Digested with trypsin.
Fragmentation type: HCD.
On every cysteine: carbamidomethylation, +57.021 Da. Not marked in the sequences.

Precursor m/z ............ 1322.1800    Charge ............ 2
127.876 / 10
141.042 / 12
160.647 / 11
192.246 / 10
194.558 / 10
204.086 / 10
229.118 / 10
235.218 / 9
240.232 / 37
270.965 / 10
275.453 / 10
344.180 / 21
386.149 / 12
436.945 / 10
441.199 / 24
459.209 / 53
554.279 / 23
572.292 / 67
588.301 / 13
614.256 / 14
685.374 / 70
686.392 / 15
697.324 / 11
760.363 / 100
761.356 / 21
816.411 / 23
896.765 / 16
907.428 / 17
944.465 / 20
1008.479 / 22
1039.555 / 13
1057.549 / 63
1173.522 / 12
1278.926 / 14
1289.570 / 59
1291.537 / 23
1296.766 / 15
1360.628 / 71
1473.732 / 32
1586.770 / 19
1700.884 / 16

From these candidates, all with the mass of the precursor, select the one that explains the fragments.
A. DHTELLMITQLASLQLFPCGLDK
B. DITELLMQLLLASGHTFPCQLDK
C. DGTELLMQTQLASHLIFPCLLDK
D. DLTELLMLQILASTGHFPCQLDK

B = DITELLMQLLLASGHTFPCQLDK.

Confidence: very strong, 99%
Labelled peaks: 229.118 b2 | 344.180 internal ITE | 386.149 internal PCQ | 441.199 b4-18 | 459.209 b4 | 554.279 b5-18 | 572.292 b5 | 614.256 internal PCQLD | 685.374 b6 | 760.363 y6 | 816.411 b7 | 907.428 y7 | 944.465 b8 | 1008.479 y8 | 1039.555 b9-18 | 1057.549 b9 | 1289.570 y11 | 1360.628 y12 | 1473.732 y13 | 1586.770 y14